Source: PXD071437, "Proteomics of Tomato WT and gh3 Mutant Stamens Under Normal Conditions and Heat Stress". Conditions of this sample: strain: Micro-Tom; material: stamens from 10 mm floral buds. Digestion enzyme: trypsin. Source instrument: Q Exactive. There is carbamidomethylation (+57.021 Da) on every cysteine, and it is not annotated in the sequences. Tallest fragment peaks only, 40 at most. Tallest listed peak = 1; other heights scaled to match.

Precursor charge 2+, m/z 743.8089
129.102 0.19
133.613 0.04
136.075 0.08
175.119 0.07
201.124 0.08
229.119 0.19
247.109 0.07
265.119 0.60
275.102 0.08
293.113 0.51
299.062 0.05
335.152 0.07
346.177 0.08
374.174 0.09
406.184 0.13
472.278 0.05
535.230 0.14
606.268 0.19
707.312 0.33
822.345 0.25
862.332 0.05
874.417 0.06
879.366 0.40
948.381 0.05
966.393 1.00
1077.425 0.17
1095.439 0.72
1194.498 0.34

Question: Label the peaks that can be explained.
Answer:
- 175.119: y1 +R
- 335.152: y2 +C
- 406.184: y3 +A
- 535.230: y4 +E
- 606.268: y5 +A
- 707.312: y6 +T
- 822.345: y7 +D
- 879.366: y8 +G
- 966.393: y9 +S
- 1095.439: y10 +E
- 1194.498: y11 +V
- 293.113: b2 +EY
- 862.332: y8-NH3
- 948.381: y9-H2O
- 1077.425: y10-H2O
- 275.102: b2-H2O
- 374.174: b3-H2O
- 265.119: a2
- 201.124: internal-VE-CO
- 229.119: internal-VE
- 136.075: imm Y

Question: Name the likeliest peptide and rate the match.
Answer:
* EYVESGDTAEACR | 0.99

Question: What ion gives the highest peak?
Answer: m/z 966.393 represents y9, namely the last 9 residues (SGDTAEACR), charge 1+.

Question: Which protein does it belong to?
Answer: MI domain-containing protein (A0A3Q7FR28), residues 308 to 320.